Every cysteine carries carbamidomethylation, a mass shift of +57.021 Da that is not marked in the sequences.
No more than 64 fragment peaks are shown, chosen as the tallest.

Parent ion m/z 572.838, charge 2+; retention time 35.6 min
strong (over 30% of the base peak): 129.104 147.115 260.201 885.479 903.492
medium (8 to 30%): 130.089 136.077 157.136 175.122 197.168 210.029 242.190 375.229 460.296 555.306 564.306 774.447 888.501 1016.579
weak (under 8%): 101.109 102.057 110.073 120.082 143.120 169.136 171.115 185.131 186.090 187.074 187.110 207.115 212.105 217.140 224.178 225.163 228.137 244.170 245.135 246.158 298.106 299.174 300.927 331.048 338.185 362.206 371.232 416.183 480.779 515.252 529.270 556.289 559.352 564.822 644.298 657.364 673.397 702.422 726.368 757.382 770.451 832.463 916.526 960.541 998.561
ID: KIETNAIDLK
Assignment confidence: 99%
PTMs: none | Elemental formula: C50H89N13O17 | Calculated monoisotopic mass: 1143.6499 Da | Share of listed intensity explained: 60% | Cleavages seen: 9 of 9 | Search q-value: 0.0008 | Precursor neutral mass: 1143.661 Da | Specificity: one end was not made by the enzyme
Matched peaks: a1 101.109; imm E 102.057; y1-H2O 129.104; y1-NH3 130.089; y1 147.115; internal AI-CO 157.136; internal AI 185.131; internal NA 186.090; b2-H2O 224.178; b2-NH3 225.163; b2 242.190; y2 260.201; internal NAI 299.174; b3 371.232; y3 375.229; internal ETNA 416.183; y5 559.352; b6 657.364; y6 673.397; b7 770.451; y7 774.447; b8 885.479; y8 903.492; b9 998.561; y9 1016.579

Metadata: Digestion was done with trypsin. Acquisition details: instrument Q Exactive HF-X, fragmentation HCD.